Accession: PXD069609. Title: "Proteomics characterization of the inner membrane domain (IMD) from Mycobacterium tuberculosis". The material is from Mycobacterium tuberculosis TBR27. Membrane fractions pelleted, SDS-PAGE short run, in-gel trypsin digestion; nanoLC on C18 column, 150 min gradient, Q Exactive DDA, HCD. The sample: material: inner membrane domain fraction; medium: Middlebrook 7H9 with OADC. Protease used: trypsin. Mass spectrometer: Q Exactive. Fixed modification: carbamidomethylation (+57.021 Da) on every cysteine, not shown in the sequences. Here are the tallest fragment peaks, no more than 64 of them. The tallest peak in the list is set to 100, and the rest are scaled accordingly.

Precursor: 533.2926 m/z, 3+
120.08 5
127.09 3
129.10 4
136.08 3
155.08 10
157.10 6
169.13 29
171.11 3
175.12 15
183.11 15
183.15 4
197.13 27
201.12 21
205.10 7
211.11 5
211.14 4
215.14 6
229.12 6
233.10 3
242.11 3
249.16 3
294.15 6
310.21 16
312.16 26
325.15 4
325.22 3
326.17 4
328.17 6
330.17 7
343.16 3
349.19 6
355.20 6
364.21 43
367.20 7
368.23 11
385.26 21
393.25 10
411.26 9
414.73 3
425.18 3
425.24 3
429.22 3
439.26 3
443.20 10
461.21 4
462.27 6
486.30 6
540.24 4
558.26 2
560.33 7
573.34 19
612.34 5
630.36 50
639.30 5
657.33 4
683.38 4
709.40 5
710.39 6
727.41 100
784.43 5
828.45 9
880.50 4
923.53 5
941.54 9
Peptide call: EVTMPVLTPGSTPLR
ID confidence: 99%
Modifications: none; Chemical formula: C70H120N18O22S; Theoretical neutral mass: 1596.8545 Da; Precursor mass error: +0.9 ppm; Explained intensity: 83%; Bonds covered: 12 of 14; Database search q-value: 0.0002; From protein: Metallophosphoesterase (A4S10_03849, A0A045H961); Residues: 38-52; Organism: Mycobacterium tuberculosis; Precursor neutral mass: 1596.856 Da
Identified fragments:
internal PG-CO 127.09
internal PG 155.08
internal PV-CO 169.13
y1 175.12
internal PL-CO 183.15
internal PV 197.13
a2 201.12
internal TM-CO 205.10
b2-H2O 211.11
internal PL 211.14
internal LT 215.14
b2 229.12
internal TM 233.10
internal PGS 242.11
internal PVL 310.21
b3-H2O 312.16
internal MPV 328.17
b3 330.17
internal TPGS 343.16
y7-H2O^2+ 355.20
y7^2+ 364.21
y3-NH3 368.23
y3 385.26
internal PVLT 411.26
y8^2+ 414.73
internal VTMP 429.22
b4-H2O 443.20
b4 461.21
y9-H2O^2+ 462.27
y4 486.30
b5 558.26
y11-H2O^2+ 560.33
y5 573.34
y6-H2O 612.34
y6 630.36
b6 657.33
y7-H2O 709.40
y7-NH3 710.39
y7 727.41
y8 828.45
y9-H2O 923.53
y9 941.54